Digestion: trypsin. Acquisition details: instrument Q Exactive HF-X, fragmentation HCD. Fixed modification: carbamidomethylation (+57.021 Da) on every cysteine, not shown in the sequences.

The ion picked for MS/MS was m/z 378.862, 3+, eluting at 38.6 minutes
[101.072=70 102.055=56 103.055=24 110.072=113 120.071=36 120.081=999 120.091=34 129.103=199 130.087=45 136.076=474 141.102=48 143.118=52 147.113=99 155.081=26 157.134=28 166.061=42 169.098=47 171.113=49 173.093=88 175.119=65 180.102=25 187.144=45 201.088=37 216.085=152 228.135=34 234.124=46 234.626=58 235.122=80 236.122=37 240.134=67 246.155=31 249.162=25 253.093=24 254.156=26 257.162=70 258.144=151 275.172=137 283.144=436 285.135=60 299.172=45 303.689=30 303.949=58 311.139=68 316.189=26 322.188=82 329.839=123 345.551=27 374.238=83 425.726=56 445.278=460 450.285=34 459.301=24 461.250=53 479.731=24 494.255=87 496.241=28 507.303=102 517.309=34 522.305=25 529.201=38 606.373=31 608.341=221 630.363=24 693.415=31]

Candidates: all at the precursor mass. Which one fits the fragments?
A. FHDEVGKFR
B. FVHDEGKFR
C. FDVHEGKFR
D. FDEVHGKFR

A
Matched b and y ions stand at 11 for A, 6 for B, 6 for C and 6 for D.

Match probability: 0.99
Ion assignments:
m/z 102.055: imm E
m/z 110.072: imm H
m/z 120.081: imm F
m/z 175.119: y1
m/z 254.156: y4++
m/z 285.135: b2
m/z 303.689: y5++
m/z 322.188: y2
m/z 329.839: y8+++
m/z 425.726: y7++
m/z 450.285: y3
m/z 494.255: y8++
m/z 507.303: y4
m/z 529.201: b4
m/z 606.373: y5